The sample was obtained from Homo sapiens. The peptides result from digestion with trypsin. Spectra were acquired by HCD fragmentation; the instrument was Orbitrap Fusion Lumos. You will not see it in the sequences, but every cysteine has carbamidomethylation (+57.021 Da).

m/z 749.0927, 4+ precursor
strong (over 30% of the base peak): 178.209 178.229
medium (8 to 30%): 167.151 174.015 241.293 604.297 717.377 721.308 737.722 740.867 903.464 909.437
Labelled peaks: 604.297 is y5, 717.377 is y6 +I, 903.464 is y7 +W, 721.308 is b13-H2O^2
Possible sequences:
* NPGNQAAYEHFETM[Oxidation]K[GG]NQWIDNVEK - 0.60